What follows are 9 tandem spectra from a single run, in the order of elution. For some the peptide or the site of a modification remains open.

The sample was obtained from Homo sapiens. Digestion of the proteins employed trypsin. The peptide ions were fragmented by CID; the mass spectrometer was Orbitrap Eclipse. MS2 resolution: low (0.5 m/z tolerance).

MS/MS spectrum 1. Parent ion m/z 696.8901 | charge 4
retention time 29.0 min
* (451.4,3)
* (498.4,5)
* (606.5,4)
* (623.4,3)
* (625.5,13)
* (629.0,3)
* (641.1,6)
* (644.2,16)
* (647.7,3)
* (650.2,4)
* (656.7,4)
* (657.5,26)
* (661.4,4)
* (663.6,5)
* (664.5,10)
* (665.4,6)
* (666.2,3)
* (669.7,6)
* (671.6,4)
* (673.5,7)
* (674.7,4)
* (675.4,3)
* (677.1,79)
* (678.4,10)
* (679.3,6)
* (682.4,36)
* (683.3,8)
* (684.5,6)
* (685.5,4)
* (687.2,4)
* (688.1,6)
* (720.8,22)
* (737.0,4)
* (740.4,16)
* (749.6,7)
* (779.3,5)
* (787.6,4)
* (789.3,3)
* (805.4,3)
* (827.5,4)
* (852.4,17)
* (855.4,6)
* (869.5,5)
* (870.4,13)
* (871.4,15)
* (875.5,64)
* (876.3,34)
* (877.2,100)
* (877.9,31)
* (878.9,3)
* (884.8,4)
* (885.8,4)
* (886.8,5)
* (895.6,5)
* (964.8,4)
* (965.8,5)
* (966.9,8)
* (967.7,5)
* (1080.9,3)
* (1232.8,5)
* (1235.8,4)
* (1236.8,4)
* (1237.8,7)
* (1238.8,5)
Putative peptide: (tmtpro)-K(tmtpro)EESETANK(tmtpro)N(deam)DSSK(tmtpro) [0.90]; else (tmtpro)-K(tmtpro)EESETAN(deam)K(tmtpro)NDSSK(tmtpro) [0.10]
Same sequence; the site is what is uncertain.
Modified residues: a TMTpro tag on the N-terminus, a TMTpro tag on K1, a TMTpro tag on K9, deamidation on N10 and a TMTpro tag on K14; Observed mass: 2783.531 Da
Fragment assignments under the best match:
* (451.4,3) y1
* (498.4,5) n/a
* (606.5,4) n/a
* (623.4,3) n/a
* (625.5,13) y3
* (629.0,3) n/a
* (641.1,6) n/a
* (644.2,16) b9³⁺ or y6²⁺
* (647.7,3) n/a
* (650.2,4) n/a
* (656.7,4) n/a
* (657.5,26) n/a
* (661.4,4) n/a
* (663.6,5) n/a
* (664.5,10) n/a
* (665.4,6) n/a
* (666.2,3) n/a
* (669.7,6) n/a
* (671.6,4) n/a
* (673.5,7) n/a
* (674.7,4) n/a
* (675.4,3) n/a
* (677.1,79) n/a
* (678.4,10) n/a
* (679.3,6) n/a
* (682.4,36) b10³⁺
* (683.3,8) n/a
* (684.5,6) n/a
* (685.5,4) n/a
* (687.2,4) n/a
* (688.1,6) n/a
* (720.8,22) b11³⁺
* (737.0,4) y8²⁺
* (740.4,16) y4
* (749.6,7) n/a
* (779.3,5) n/a
* (787.6,4) y9²⁺
* (789.3,3) n/a
* (805.4,3) n/a
* (827.5,4) n/a
* (852.4,17) y10²⁺
* (855.4,6) y5
* (869.5,5) n/a
* (870.4,13) n/a
* (871.4,15) n/a
* (875.5,64) n/a
* (876.3,34) n/a
* (877.2,100) n/a
* (877.9,31) n/a
* (878.9,3) n/a
* (884.8,4) n/a
* (885.8,4) n/a
* (886.8,5) n/a
* (895.6,5) y11²⁺
* (964.8,4) n/a
* (965.8,5) n/a
* (966.9,8) n/a
* (967.7,5) n/a
* (1080.9,3) n/a
* (1232.8,5) n/a
* (1235.8,4) n/a
* (1236.8,4) n/a
* (1237.8,7) n/a
* (1238.8,5) n/a

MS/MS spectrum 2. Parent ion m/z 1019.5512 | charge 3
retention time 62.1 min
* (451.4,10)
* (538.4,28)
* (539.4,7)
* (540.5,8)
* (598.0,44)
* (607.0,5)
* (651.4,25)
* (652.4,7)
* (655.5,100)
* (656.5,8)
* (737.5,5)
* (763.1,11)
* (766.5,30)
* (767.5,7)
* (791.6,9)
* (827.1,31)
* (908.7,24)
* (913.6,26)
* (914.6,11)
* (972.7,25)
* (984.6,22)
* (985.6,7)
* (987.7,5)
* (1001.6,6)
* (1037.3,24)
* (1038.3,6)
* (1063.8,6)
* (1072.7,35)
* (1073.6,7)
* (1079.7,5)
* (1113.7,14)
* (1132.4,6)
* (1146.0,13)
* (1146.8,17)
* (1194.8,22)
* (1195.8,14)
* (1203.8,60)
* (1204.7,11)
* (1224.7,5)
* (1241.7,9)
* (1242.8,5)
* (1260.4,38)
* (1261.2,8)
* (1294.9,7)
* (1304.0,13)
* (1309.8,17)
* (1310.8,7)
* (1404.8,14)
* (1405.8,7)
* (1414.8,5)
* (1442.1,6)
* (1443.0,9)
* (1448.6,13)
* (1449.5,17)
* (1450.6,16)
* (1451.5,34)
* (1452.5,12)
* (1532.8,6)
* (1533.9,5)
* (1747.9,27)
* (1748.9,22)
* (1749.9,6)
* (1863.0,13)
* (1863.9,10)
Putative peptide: (tmtpro)-K(tmtpro)QTIDN(deam)SQGAYQEAFDISK(tmtpro) [0.95]
Modified residues: a TMTpro tag on the N-terminus, a TMTpro tag on K1, deamidation on N6 and a TMTpro tag on K19; Observed mass: 3055.632 Da
Fragment assignments:
* (451.4,10) y1
* (538.4,28) y2
* (539.4,7) y2 13C
* (540.5,8) b4²⁺
* (598.0,44) b5²⁺
* (607.0,5) n/a
* (651.4,25) y3
* (652.4,7) y3 13C
* (655.5,100) b6²⁺
* (656.5,8) n/a
* (737.5,5) b1
* (763.1,11) b8²⁺
* (766.5,30) y4
* (767.5,7) y4 13C
* (791.6,9) b9²⁺
* (827.1,31) b10²⁺
* (908.7,24) b11²⁺
* (913.6,26) y5
* (914.6,11) y5 13C
* (972.7,25) b12²⁺
* (984.6,22) y6
* (985.6,7) y6 13C
* (987.7,5) n/a
* (1001.6,6) n/a
* (1037.3,24) b13²⁺ or y16-H2O²⁺
* (1038.3,6) n/a
* (1063.8,6) b14-H2O²⁺
* (1072.7,35) b14²⁺
* (1073.6,7) n/a
* (1079.7,5) b4
* (1113.7,14) y7
* (1132.4,6) n/a
* (1146.0,13) b15²⁺
* (1146.8,17) n/a
* (1194.8,22) b5
* (1195.8,14) b5 13C
* (1203.8,60) b16²⁺
* (1204.7,11) n/a
* (1224.7,5) y8-NH3
* (1241.7,9) y8
* (1242.8,5) y8 13C
* (1260.4,38) b17²⁺
* (1261.2,8) n/a
* (1294.9,7) b18-H2O²⁺
* (1304.0,13) b18²⁺
* (1309.8,17) b6
* (1310.8,7) b6 13C
* (1404.8,14) y9
* (1405.8,7) y9 13C
* (1414.8,5) n/a
* (1442.1,6) n/a
* (1443.0,9) n/a
* (1448.6,13) n/a
* (1449.5,17) n/a
* (1450.6,16) n/a
* (1451.5,34) n/a
* (1452.5,12) n/a
* (1532.8,6) y11
* (1533.9,5) y11 13C
* (1747.9,27) y13
* (1748.9,22) y13 13C
* (1749.9,6) n/a
* (1863.0,13) y14
* (1863.9,10) y14 13C

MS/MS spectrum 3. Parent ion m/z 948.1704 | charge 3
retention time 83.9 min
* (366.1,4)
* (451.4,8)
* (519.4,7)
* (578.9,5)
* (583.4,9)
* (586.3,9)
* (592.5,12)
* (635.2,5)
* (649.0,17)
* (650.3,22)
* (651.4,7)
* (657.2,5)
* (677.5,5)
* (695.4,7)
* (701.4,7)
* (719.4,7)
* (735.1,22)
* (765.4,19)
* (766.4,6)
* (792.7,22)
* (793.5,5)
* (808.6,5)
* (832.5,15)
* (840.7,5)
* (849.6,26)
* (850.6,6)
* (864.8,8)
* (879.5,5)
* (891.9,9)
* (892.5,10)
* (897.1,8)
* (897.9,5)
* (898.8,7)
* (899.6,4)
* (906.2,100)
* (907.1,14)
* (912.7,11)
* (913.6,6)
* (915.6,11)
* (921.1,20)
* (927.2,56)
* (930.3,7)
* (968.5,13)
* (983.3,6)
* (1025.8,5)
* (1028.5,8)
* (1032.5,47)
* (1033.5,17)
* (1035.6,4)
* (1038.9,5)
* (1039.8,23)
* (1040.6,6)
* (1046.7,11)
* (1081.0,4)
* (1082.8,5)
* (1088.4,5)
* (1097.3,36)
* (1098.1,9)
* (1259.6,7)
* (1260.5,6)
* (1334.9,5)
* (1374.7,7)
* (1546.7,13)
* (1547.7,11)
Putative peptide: (tmtpro)-VDSILLTHIGDDNLPGIN(deam)SM(ox)LQR [0.95]
Modified residues: a TMTpro tag on the N-terminus, deamidation on N18 and oxidation on M20; Observed mass: 2841.489 Da
Fragment assignments:
* (366.1,4) n/a
* (451.4,8) n/a
* (519.4,7) b2
* (578.9,5) n/a
* (583.4,9) n/a
* (586.3,9) n/a
* (592.5,12) b8²⁺
* (635.2,5) n/a
* (649.0,17) b9²⁺
* (650.3,22) y5
* (651.4,7) y5 13C
* (657.2,5) n/a
* (677.5,5) b10²⁺
* (695.4,7) n/a
* (701.4,7) b4-H2O
* (719.4,7) b4
* (735.1,22) b11²⁺
* (765.4,19) y6
* (766.4,6) y6 13C
* (792.7,22) b12²⁺
* (793.5,5) n/a
* (808.6,5) n/a
* (832.5,15) b5
* (840.7,5) n/a
* (849.6,26) b13²⁺
* (850.6,6) n/a
* (864.8,8) n/a
* (879.5,5) n/a
* (891.9,9) n/a
* (892.5,10) n/a
* (897.1,8) b14-H2O²⁺
* (897.9,5) n/a
* (898.8,7) n/a
* (899.6,4) n/a
* (906.2,100) b14²⁺
* (907.1,14) n/a
* (912.7,11) n/a
* (913.6,6) n/a
* (915.6,11) n/a
* (921.1,20) n/a
* (927.2,56) n/a
* (930.3,7) n/a
* (968.5,13) n/a
* (983.3,6) b16²⁺
* (1025.8,5) n/a
* (1028.5,8) n/a
* (1032.5,47) y9
* (1033.5,17) y9 13C
* (1035.6,4) n/a
* (1038.9,5) n/a
* (1039.8,23) b17²⁺
* (1040.6,6) n/a
* (1046.7,11) b7
* (1081.0,4) n/a
* (1082.8,5) n/a
* (1088.4,5) n/a
* (1097.3,36) b18²⁺
* (1098.1,9) n/a
* (1259.6,7) y11
* (1260.5,6) y11 13C
* (1334.9,5) b22²⁺
* (1374.7,7) y12
* (1546.7,13) y14
* (1547.7,11) y14 13C

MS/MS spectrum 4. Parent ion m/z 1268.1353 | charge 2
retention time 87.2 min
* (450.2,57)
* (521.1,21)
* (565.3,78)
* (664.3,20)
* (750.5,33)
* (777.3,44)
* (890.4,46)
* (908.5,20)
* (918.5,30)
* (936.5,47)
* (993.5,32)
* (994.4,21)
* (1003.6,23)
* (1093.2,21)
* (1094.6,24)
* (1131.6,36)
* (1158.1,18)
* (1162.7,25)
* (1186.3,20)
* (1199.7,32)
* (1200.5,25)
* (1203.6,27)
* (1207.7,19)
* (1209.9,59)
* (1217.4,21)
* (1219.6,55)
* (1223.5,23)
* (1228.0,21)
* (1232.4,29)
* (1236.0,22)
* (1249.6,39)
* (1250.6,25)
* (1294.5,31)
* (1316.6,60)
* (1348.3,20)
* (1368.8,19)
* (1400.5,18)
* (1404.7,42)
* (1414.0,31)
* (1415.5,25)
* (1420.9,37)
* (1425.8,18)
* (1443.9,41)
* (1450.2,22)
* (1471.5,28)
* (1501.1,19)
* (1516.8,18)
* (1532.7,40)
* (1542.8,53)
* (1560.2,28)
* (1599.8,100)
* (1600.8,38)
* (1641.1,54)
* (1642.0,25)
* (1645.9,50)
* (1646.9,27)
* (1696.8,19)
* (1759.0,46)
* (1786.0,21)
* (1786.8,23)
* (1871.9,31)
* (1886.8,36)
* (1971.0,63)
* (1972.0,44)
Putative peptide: (tmtpro)-ASWTWGPEGQGAILLVN(deam)C(cam)DR [0.95]
Modified residues: a TMTpro tag on the N-terminus, deamidation on N17 and carbamidomethylation on C18; Observed mass: 2534.256 Da
Fragment assignments:
* (450.2,57) y3
* (521.1,21) n/a
* (565.3,78) y4
* (664.3,20) y5
* (750.5,33) b4
* (777.3,44) y6
* (890.4,46) y7
* (908.5,20) a5
* (918.5,30) b5-H2O
* (936.5,47) b5
* (993.5,32) b6
* (994.4,21) b6 13C
* (1003.6,23) y8
* (1093.2,21) n/a
* (1094.6,24) n/a
* (1131.6,36) y10
* (1158.1,18) n/a
* (1162.7,25) n/a
* (1186.3,20) n/a
* (1199.7,32) n/a
* (1200.5,25) n/a
* (1203.6,27) n/a
* (1207.7,19) n/a
* (1209.9,59) n/a
* (1217.4,21) n/a
* (1219.6,55) b8
* (1223.5,23) n/a
* (1228.0,21) n/a
* (1232.4,29) n/a
* (1236.0,22) n/a
* (1249.6,39) n/a
* (1250.6,25) n/a
* (1294.5,31) n/a
* (1316.6,60) y12
* (1348.3,20) n/a
* (1368.8,19) n/a
* (1400.5,18) n/a
* (1404.7,42) b10
* (1414.0,31) n/a
* (1415.5,25) n/a
* (1420.9,37) n/a
* (1425.8,18) n/a
* (1443.9,41) n/a
* (1450.2,22) n/a
* (1471.5,28) n/a
* (1501.1,19) n/a
* (1516.8,18) n/a
* (1532.7,40) b12
* (1542.8,53) y14
* (1560.2,28) n/a
* (1599.8,100) y15
* (1600.8,38) y15 13C
* (1641.1,54) n/a
* (1642.0,25) n/a
* (1645.9,50) b13
* (1646.9,27) b13 13C
* (1696.8,19) n/a
* (1759.0,46) b14
* (1786.0,21) y16
* (1786.8,23) y16 13C
* (1871.9,31) b15
* (1886.8,36) y17
* (1971.0,63) b16
* (1972.0,44) b16 13C

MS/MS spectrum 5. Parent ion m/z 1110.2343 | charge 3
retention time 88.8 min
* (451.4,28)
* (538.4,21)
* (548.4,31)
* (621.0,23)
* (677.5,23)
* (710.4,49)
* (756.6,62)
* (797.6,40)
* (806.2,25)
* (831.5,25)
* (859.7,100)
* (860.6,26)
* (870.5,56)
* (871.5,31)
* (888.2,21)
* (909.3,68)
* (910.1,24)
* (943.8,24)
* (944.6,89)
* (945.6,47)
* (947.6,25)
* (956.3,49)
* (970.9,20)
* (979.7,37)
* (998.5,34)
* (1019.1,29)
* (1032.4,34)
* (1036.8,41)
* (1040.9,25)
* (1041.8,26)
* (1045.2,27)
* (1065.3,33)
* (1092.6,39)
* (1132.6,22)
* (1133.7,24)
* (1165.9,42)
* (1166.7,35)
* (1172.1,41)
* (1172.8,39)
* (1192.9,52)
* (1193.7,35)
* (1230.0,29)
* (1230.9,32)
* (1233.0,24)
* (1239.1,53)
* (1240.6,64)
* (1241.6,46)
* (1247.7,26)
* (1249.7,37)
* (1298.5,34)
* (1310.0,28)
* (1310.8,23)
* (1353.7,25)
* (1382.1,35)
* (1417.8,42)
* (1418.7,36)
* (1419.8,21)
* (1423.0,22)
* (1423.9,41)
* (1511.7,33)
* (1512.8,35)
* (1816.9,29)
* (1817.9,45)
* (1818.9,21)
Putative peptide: (tmtpro)-LGELNIGMDGLGNEVSALNQQC(cam)N(deam)GSK(tmtpro) selected as M+1 [0.70]
Observed mass: 3327.681 Da (M+1 peak)
Fragment assignments:
* (451.4,28) y1
* (538.4,21) y2
* (548.4,31) n/a
* (621.0,23) y8²⁺
* (677.5,23) y9²⁺
* (710.4,49) y4
* (756.6,62) y11²⁺
* (797.6,40) n/a
* (806.2,25) y12²⁺
* (831.5,25) b5
* (859.7,100) b14²⁺
* (860.6,26) n/a
* (870.5,56) y5
* (871.5,31) y5 13C
* (888.2,21) n/a
* (909.3,68) b15²⁺
* (910.1,24) n/a
* (943.8,24) b16-H2O²⁺
* (944.6,89) b6
* (945.6,47) b6 13C
* (947.6,25) n/a
* (956.3,49) y15²⁺
* (970.9,20) n/a
* (979.7,37) n/a
* (998.5,34) y6
* (1019.1,29) n/a
* (1032.4,34) n/a
* (1036.8,41) n/a
* (1040.9,25) y17²⁺
* (1041.8,26) n/a
* (1045.2,27) n/a
* (1065.3,33) n/a
* (1092.6,39) b19-H2O²⁺
* (1132.6,22) b8
* (1133.7,24) n/a
* (1165.9,42) b20²⁺
* (1166.7,35) n/a
* (1172.1,41) n/a
* (1172.8,39) n/a
* (1192.9,52) y20²⁺
* (1193.7,35) n/a
* (1230.0,29) b21²⁺
* (1230.9,32) n/a
* (1233.0,24) n/a
* (1239.1,53) n/a
* (1240.6,64) y8
* (1241.6,46) y8 13C
* (1247.7,26) b9
* (1249.7,37) n/a
* (1298.5,34) n/a
* (1310.0,28) b22²⁺
* (1310.8,23) n/a
* (1353.7,25) y9
* (1382.1,35) n/a
* (1417.8,42) b11
* (1418.7,36) b11 13C
* (1419.8,21) n/a
* (1423.0,22) n/a
* (1423.9,41) n/a
* (1511.7,33) y11
* (1512.8,35) y11 13C
* (1816.9,29) b15
* (1817.9,45) n/a
* (1818.9,21) n/a

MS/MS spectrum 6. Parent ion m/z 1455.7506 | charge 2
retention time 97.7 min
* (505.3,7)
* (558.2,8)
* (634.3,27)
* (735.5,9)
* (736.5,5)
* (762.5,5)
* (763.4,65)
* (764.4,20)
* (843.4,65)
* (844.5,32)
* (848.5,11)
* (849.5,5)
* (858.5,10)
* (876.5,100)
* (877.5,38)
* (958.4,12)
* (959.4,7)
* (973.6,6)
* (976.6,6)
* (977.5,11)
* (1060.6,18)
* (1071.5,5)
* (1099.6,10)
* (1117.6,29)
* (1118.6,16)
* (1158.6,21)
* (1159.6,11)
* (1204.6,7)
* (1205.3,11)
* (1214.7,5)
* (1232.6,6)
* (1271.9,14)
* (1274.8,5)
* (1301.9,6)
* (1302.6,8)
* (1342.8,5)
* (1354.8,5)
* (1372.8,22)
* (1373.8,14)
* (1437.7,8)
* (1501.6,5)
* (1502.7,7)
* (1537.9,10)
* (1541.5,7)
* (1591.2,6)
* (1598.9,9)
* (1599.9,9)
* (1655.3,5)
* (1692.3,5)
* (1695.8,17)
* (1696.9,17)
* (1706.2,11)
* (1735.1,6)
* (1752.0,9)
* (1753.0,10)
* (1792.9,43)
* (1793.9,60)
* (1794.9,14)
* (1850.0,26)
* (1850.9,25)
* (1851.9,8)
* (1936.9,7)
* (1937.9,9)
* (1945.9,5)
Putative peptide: (tmtpro)-SLEELPSGPPPETLSLDWVYGYR selected as M+1 [0.99]
Modified residues: a TMTpro tag on the N-terminus; Observed mass: 2909.487 Da (M+1 peak)
Fragment assignments:
* (505.3,7) b2
* (558.2,8) y4
* (634.3,27) b3
* (735.5,9) a4
* (736.5,5) n/a
* (762.5,5) n/a
* (763.4,65) b4
* (764.4,20) b4 13C
* (843.4,65) y6
* (844.5,32) y6 13C
* (848.5,11) a5 or y14²⁺
* (849.5,5) n/a
* (858.5,10) b5-H2O
* (876.5,100) b5
* (877.5,38) b5 13C
* (958.4,12) y7
* (959.4,7) y7 13C
* (973.6,6) b6
* (976.6,6) n/a
* (977.5,11) n/a
* (1060.6,18) b7
* (1071.5,5) y8
* (1099.6,10) b8-H2O
* (1117.6,29) b8
* (1118.6,16) b8 13C
* (1158.6,21) y9
* (1159.6,11) y9 13C
* (1204.6,7) n/a
* (1205.3,11) n/a
* (1214.7,5) b9
* (1232.6,6) n/a
* (1271.9,14) n/a
* (1274.8,5) n/a
* (1301.9,6) n/a
* (1302.6,8) n/a
* (1342.8,5) n/a
* (1354.8,5) y11-H2O
* (1372.8,22) y11
* (1373.8,14) y11 13C
* (1437.7,8) n/a
* (1501.6,5) y12
* (1502.7,7) n/a
* (1537.9,10) b12
* (1541.5,7) n/a
* (1591.2,6) n/a
* (1598.9,9) y13
* (1599.9,9) y13 13C
* (1655.3,5) n/a
* (1692.3,5) n/a
* (1695.8,17) y14
* (1696.9,17) y14 13C
* (1706.2,11) n/a
* (1735.1,6) n/a
* (1752.0,9) b14
* (1753.0,10) b14 13C
* (1792.9,43) y15
* (1793.9,60) n/a
* (1794.9,14) n/a
* (1850.0,26) y16
* (1850.9,25) y16 13C
* (1851.9,8) n/a
* (1936.9,7) y17
* (1937.9,9) y17 13C
* (1945.9,5) n/a

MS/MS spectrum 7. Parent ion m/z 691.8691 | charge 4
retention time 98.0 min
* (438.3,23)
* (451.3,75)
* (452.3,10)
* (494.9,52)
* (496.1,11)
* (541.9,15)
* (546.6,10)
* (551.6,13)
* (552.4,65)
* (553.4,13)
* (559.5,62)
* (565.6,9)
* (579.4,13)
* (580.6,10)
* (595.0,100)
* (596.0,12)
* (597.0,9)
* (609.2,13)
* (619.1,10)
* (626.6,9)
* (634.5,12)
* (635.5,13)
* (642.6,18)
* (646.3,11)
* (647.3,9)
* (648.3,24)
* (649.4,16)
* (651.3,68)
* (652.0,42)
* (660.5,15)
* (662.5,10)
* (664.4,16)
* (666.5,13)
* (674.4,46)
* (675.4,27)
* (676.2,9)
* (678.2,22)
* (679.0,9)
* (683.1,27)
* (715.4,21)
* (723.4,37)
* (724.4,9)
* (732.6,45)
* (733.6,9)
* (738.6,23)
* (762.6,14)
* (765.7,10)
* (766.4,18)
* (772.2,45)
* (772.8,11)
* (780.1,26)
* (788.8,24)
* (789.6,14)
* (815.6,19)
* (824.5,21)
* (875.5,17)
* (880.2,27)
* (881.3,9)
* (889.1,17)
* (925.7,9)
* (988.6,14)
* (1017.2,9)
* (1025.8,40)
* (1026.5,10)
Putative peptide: (tmtpro)-VTEQLIEAINN(deam)GDFEAYTK(tmtpro) [0.90]; else (tmtpro)-VTEQLIEAIN(deam)NGDFEAYTK(tmtpro) [0.05]
Same sequence; the site is what is uncertain.
Modified residues: a TMTpro tag on the N-terminus, deamidation on N11 and a TMTpro tag on K19; Observed mass: 2763.447 Da
Fragment assignments under the best match:
* (438.3,23) n/a
* (451.3,75) y1
* (452.3,10) y1 13C
* (494.9,52) n/a
* (496.1,11) n/a
* (541.9,15) n/a
* (546.6,10) n/a
* (551.6,13) n/a
* (552.4,65) y2
* (553.4,13) y2 13C
* (559.5,62) n/a
* (565.6,9) n/a
* (579.4,13) n/a
* (580.6,10) n/a
* (595.0,100) n/a
* (596.0,12) n/a
* (597.0,9) n/a
* (609.2,13) n/a
* (619.1,10) n/a
* (626.6,9) n/a
* (634.5,12) b3
* (635.5,13) n/a
* (642.6,18) n/a
* (646.3,11) n/a
* (647.3,9) n/a
* (648.3,24) n/a
* (649.4,16) n/a
* (651.3,68) b9²⁺
* (652.0,42) n/a
* (660.5,15) n/a
* (662.5,10) n/a
* (664.4,16) n/a
* (666.5,13) n/a
* (674.4,46) n/a
* (675.4,27) n/a
* (676.2,9) n/a
* (678.2,22) n/a
* (679.0,9) n/a
* (683.1,27) n/a
* (715.4,21) y3
* (723.4,37) n/a
* (724.4,9) n/a
* (732.6,45) y10²⁺
* (733.6,9) n/a
* (738.6,23) n/a
* (762.6,14) b4
* (765.7,10) n/a
* (766.4,18) n/a
* (772.2,45) n/a
* (772.8,11) n/a
* (780.1,26) n/a
* (788.8,24) y11²⁺
* (789.6,14) n/a
* (815.6,19) n/a
* (824.5,21) y12²⁺
* (875.5,17) b5
* (880.2,27) n/a
* (881.3,9) n/a
* (889.1,17) y13²⁺
* (925.7,9) b14²⁺
* (988.6,14) b6
* (1017.2,9) n/a
* (1025.8,40) b16²⁺
* (1026.5,10) n/a

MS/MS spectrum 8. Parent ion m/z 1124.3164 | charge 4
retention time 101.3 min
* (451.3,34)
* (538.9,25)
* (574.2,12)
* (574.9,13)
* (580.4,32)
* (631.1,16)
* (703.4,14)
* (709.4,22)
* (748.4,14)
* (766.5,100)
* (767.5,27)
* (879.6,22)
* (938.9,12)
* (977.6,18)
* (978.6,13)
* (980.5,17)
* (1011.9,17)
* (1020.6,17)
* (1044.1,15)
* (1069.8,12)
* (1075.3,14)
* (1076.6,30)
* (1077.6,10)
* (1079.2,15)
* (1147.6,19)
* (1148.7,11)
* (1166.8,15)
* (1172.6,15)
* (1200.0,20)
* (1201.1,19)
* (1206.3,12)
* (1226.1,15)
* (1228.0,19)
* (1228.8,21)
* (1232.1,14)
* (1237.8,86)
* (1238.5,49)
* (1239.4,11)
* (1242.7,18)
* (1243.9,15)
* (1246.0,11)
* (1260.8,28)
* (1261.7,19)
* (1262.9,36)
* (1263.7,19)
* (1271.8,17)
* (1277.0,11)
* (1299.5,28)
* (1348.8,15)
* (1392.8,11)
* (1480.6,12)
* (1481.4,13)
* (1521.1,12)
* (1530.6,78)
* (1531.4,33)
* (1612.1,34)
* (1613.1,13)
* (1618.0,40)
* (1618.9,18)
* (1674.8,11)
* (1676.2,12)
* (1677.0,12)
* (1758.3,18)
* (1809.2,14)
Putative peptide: (tmtpro)-LTLAC(cam)GGVALN(deam)SFDDLSPDC(cam)LGHAGLVYEYTLGEEK(tmtpro) [0.75]
Observed mass: 4493.236 Da
Fragment assignments:
* (451.3,34) y1
* (538.9,25) b8²⁺
* (574.2,12) n/a
* (574.9,13) n/a
* (580.4,32) y2
* (631.1,16) n/a
* (703.4,14) b4
* (709.4,22) y3
* (748.4,14) y4-H2O
* (766.5,100) y4
* (767.5,27) y4 13C
* (879.6,22) y5
* (938.9,12) n/a
* (977.6,18) b7
* (978.6,13) b7 13C
* (980.5,17) y6
* (1011.9,17) n/a
* (1020.6,17) n/a
* (1044.1,15) n/a
* (1069.8,12) n/a
* (1075.3,14) n/a
* (1076.6,30) b8
* (1077.6,10) b8 13C
* (1079.2,15) y26³⁺
* (1147.6,19) b9
* (1148.7,11) b9 13C
* (1166.8,15) n/a
* (1172.6,15) n/a
* (1200.0,20) n/a
* (1201.1,19) n/a
* (1206.3,12) n/a
* (1226.1,15) n/a
* (1228.0,19) n/a
* (1228.8,21) n/a
* (1232.1,14) n/a
* (1237.8,86) n/a
* (1238.5,49) n/a
* (1239.4,11) n/a
* (1242.7,18) b10-H2O
* (1243.9,15) n/a
* (1246.0,11) n/a
* (1260.8,28) b10
* (1261.7,19) b10 13C
* (1262.9,36) b21²⁺ or y20-H2O²⁺
* (1263.7,19) n/a
* (1271.8,17) y20²⁺
* (1277.0,11) n/a
* (1299.5,28) n/a
* (1348.8,15) n/a
* (1392.8,11) n/a
* (1480.6,12) b26²⁺
* (1481.4,13) n/a
* (1521.1,12) n/a
* (1530.6,78) b27²⁺
* (1531.4,33) n/a
* (1612.1,34) b28²⁺
* (1613.1,13) n/a
* (1618.0,40) y26²⁺
* (1618.9,18) n/a
* (1674.8,11) y27²⁺
* (1676.2,12) b29²⁺
* (1677.0,12) n/a
* (1758.3,18) b30²⁺
* (1809.2,14) n/a

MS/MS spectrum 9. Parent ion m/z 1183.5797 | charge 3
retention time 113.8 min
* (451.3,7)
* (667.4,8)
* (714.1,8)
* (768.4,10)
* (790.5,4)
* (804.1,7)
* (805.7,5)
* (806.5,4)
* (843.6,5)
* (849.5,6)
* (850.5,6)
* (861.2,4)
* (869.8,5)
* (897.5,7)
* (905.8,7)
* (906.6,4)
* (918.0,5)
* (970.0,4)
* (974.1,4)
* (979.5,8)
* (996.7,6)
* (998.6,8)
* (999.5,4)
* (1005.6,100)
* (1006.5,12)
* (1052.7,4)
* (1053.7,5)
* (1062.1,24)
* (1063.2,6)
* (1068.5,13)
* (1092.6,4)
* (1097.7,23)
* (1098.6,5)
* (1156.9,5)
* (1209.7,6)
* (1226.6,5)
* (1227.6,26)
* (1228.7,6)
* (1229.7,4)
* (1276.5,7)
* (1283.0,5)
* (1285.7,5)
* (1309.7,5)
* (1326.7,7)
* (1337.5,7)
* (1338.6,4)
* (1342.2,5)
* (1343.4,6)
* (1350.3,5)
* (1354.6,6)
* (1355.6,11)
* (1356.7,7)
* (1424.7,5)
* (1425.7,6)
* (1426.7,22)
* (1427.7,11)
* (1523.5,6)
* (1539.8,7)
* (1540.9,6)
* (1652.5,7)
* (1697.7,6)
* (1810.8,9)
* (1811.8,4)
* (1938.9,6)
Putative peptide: (tmtpro)-TEDSLEGC(cam)LDC(cam)LLQALAQNN(deam)TETSEK(tmtpro) [0.50]; else (tmtpro)-TEDSLEGC(cam)LDC(cam)LLQALAQN(deam)NTETSEK(tmtpro) [0.40]; else (tmtpro)-TEDSLEGC(cam)LDC(cam)LLQALAQ(deam)NNTETSEK(tmtpro) [0.10]
Same sequence; the site is what is uncertain.
Observed mass: 3547.717 Da
Fragment assignments under the best match:
* (451.3,7) y1
* (667.4,8) y3
* (714.1,8) n/a
* (768.4,10) y4
* (790.5,4) n/a
* (804.1,7) n/a
* (805.7,5) n/a
* (806.5,4) n/a
* (843.6,5) n/a
* (849.5,6) n/a
* (850.5,6) b5
* (861.2,4) n/a
* (869.8,5) n/a
* (897.5,7) y5
* (905.8,7) b13²⁺
* (906.6,4) n/a
* (918.0,5) n/a
* (970.0,4) b14²⁺
* (974.1,4) y15-H2O²⁺
* (979.5,8) b6
* (996.7,6) n/a
* (998.6,8) y6
* (999.5,4) y6 13C
* (1005.6,100) b15²⁺
* (1006.5,12) n/a
* (1052.7,4) n/a
* (1053.7,5) n/a
* (1062.1,24) b16²⁺
* (1063.2,6) n/a
* (1068.5,13) n/a
* (1092.6,4) n/a
* (1097.7,23) b17²⁺
* (1098.6,5) n/a
* (1156.9,5) n/a
* (1209.7,6) n/a
* (1226.6,5) n/a
* (1227.6,26) y8
* (1228.7,6) y8 13C
* (1229.7,4) n/a
* (1276.5,7) n/a
* (1283.0,5) n/a
* (1285.7,5) y20²⁺
* (1309.7,5) b9
* (1326.7,7) b21²⁺
* (1337.5,7) n/a
* (1338.6,4) n/a
* (1342.2,5) n/a
* (1343.4,6) n/a
* (1350.3,5) y21²⁺
* (1354.6,6) n/a
* (1355.6,11) y9
* (1356.7,7) y9 13C
* (1424.7,5) b10
* (1425.7,6) b10 13C
* (1426.7,22) y10
* (1427.7,11) y10 13C
* (1523.5,6) n/a
* (1539.8,7) y11
* (1540.9,6) n/a
* (1652.5,7) n/a
* (1697.7,6) b12
* (1810.8,9) b13
* (1811.8,4) b13 13C
* (1938.9,6) b14